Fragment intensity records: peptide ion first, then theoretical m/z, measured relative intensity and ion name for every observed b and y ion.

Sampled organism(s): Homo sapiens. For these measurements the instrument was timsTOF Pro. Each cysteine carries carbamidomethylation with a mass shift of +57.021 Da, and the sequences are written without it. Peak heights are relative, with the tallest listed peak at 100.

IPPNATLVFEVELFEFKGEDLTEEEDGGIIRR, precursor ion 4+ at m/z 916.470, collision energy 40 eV
211.1441,33 (b2)
308.1969,39 (b3)
336.2192,88 (y6(2+))
587.2966,60 (y10(2+))
594.3246,51 (b6)
671.4311,75 (y6)
707.4086,31 (b7)
806.4771,15 (b8)
844.9080,100 (y15(2+))
908.9554,44 (y16(2+))
982.4896,38 (y17(2+))
1047.0109,50 (y18(2+))
1082.5880,30 (b10)
1120.5452,75 (y19(2+))
1177.0872,54 (y20(2+))
1241.6084,13 (y21(2+))
1245.6438,27 (b22(2+))
1291.1427,13 (y22(2+))
1355.6639,50 (y23(2+))
1429.1981,43 (y24(2+))
1478.7324,13 (y25(2+))

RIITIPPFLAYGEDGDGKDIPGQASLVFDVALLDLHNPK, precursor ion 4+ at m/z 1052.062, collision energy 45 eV
396.2605,84 (b7(2+))
561.8553,75 (b10(2+))
597.4083,39 (b5)
608.3515,96 (y5)
643.3870,20 (b11(2+))
691.3774,100 (y12(2+))
723.3784,18 (y6)
740.9116,18 (y13(2+))
793.9325,100 (b14(2+))
836.4625,20 (y7)
940.5175,20 (y17(2+))
1020.5837,18 (y9)
1086.5704,66 (b20(2+))
1306.6714,73 (b25(2+))

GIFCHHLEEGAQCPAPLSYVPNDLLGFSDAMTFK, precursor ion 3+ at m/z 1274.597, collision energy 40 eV
395.2289,48 (y3)
597.3065,49 (y5)
770.3270,48 (b13(2+))
778.3767,40 (y14(2+))
799.3655,31 (y7)
854.3719,43 (b15(2+))
865.4138,100 (b7)
994.4564,51 (b8)
1002.9564,48 (b18(2+))
1058.0270,40 (y19(2+))
1084.4880,50 (b19(2+))
1116.5394,13 (y10)
1123.4989,26 (b9)
1134.0222,71 (b20(2+))
1142.0719,12 (y21(2+))
1222.0873,55 (y22(2+))

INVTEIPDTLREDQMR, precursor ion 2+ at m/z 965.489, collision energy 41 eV
428.2504,19 (b4)
434.2180,82 (y3)
549.2449,46 (y4)
557.2930,47 (b5)
670.3770,100 (b6)
678.2875,44 (y5)

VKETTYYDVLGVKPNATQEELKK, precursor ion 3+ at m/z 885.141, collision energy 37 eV
228.1707,73 (b2)
275.2078,66 (y2)
357.2133,46 (b3)
388.2918,31 (y3)
458.2609,29 (b4)
517.3344,70 (y4)
559.3086,37 (b5)
579.3117,48 (y10(2+))
643.3591,70 (y11(2+))
692.8934,100 (y12(2+))
721.4041,63 (y13(2+))
722.3719,54 (b6)
748.9034,74 (b13(2+))
774.4356,42 (y6)
777.9461,69 (y14(2+))
827.4803,52 (y15(2+))
884.9938,63 (y16(2+))
885.4352,54 (b7)
940.4937,26 (b17(2+))
946.5204,61 (y8)
966.5255,60 (y17(2+))
1000.4622,62 (b8)
1048.0571,67 (y18(2+))
1098.5809,24 (y19(2+))
1099.5306,44 (b9)
1133.5656,30 (b20(2+))
1149.1049,55 (y20(2+))
1157.6161,42 (y10)
1212.6146,51 (b10)
1213.6261,79 (y21(2+))
1277.6736,58 (y22(2+))
1368.7046,24 (b12)

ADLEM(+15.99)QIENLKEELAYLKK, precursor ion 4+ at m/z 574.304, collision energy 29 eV
275.2078,66 (y2)
276.1812,50 (y4(2+))
388.2918,43 (y3)
429.1980,100 (b4)
551.3552,48 (y4)
561.3319,54 (y9(2+))
576.2334,90 (b5)
617.8739,38 (y10(2+))
622.3923,88 (y5)
674.8954,76 (y11(2+))
704.2920,45 (b6)
715.8452,16 (b12(2+))
735.4763,26 (y6)
739.4167,60 (y12(2+))
780.3665,32 (b13(2+))
795.9587,11 (y13(2+))
817.3760,24 (b7)
859.9880,57 (y14(2+))
864.5189,12 (y7)
933.5057,10 (y15(2+))
946.4186,24 (b8)
993.5615,25 (y8)
998.0270,77 (y16(2+))
1121.6565,64 (y9)
1234.7406,29 (y10)

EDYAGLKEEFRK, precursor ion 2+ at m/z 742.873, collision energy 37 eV
245.0768,100 (b2)
303.2139,24 (y2)
408.1401,56 (b3)
450.2823,49 (y3)
479.1772,35 (b4)
536.1987,38 (b5)
579.3250,33 (y4)
649.2828,36 (b6)
708.3675,32 (y5)
836.4625,84 (y6)
906.4203,21 (b8)
949.5466,29 (y7)
1006.5680,23 (y8)
1077.6051,7 (y9)
1240.6685,17 (y10)

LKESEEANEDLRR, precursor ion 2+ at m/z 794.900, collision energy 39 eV
242.1863,58 (b2)
444.3041,46 (y3)
559.3311,100 (y4)
587.3035,39 (b5)
716.3461,63 (b6)
787.3832,93 (b7)
873.4537,14 (y7)
1002.4963,73 (y8)
1145.4957,46 (b10)

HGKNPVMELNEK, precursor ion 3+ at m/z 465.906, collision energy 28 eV
267.6428,85 (b5(2+))
276.1554,50 (y2)
317.1770,75 (b6(2+))
323.1826,48 (b3)
382.6972,36 (b7(2+))
390.1983,92 (y3)
437.2256,70 (b4)
503.2824,100 (y4)
503.7606,15 (b9(2+))
534.2783,49 (b5)
560.7820,7 (b10(2+))
601.3159,61 (y10(2+))
632.3250,21 (y5)
633.3467,14 (b6)
763.3655,86 (y6)
764.3872,54 (b7)
862.4339,22 (y7)
893.4298,6 (b8)
959.4866,8 (y8)

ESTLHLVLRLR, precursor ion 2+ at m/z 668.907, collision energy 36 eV
217.0819,27 (b2)
288.2030,8 (y2)
318.1296,81 (b3)
431.2137,31 (b4)
444.3041,62 (y3)
557.3882,33 (y4)
568.2725,100 (b5)
656.4566,81 (y5)
681.3566,26 (b6)
769.5406,71 (y6)
780.4250,50 (b7)
906.5996,33 (y7)
1049.6102,29 (b9)
1162.6942,8 (b10)

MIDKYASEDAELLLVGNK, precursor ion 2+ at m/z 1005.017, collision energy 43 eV
318.1772,35 (y3)
360.1588,29 (b3)
488.2537,31 (b4)
722.3542,62 (b6)
1366.6195,100 (b12)